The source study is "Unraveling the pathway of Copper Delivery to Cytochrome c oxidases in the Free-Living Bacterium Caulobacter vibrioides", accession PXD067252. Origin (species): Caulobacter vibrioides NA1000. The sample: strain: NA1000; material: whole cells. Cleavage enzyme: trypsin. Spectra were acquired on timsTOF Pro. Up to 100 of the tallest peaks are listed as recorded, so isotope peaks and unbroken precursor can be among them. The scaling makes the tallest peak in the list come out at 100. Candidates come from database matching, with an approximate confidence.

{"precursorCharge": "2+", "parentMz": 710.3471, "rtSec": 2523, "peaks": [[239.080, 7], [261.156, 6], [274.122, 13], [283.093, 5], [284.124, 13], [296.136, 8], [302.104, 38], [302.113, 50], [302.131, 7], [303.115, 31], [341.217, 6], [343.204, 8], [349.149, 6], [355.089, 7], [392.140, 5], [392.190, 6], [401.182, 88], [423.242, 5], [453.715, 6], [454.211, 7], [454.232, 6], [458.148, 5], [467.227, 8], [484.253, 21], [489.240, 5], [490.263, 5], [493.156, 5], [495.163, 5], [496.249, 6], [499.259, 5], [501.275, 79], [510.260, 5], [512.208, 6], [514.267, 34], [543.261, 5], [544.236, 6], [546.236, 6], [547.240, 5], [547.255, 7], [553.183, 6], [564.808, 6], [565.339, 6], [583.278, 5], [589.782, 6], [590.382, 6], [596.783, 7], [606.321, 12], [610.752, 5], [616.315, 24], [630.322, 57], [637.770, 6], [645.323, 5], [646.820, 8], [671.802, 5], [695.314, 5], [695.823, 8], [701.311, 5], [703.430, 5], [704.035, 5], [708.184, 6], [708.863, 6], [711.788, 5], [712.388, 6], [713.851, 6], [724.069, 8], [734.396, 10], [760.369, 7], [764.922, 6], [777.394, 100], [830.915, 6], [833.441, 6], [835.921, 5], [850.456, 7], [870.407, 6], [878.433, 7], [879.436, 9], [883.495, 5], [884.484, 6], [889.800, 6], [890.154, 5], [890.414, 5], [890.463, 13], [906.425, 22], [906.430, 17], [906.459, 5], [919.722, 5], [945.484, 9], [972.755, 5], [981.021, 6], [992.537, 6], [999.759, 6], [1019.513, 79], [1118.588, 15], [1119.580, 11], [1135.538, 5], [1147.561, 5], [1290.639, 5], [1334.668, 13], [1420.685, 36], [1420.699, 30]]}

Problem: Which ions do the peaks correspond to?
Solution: y5 = 501.275, y6 +E = 630.322, y7 +F = 777.394, y8 +E = 906.430, y8 2+ = 453.715, y9 +L = 1019.513, y9 2+ = 510.260, y10 +V = 1118.588, b2 +DW = 302.113, b3 +V = 401.182, b4 +L = 514.267, y5-NH3 = 484.253, y7-NH3 = 760.369, b4-H2O = 496.249, a2 = 274.122

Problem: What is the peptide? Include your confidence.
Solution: DWVLEFEPASAR
Conf.: 0.99

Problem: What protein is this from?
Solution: Electron transport complex I subunit, NADH-ubiquinone oxidoreductase (CCNA_01453, A0A0H3C847), residues 22 to 33.

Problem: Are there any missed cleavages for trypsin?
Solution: The peptide contains none.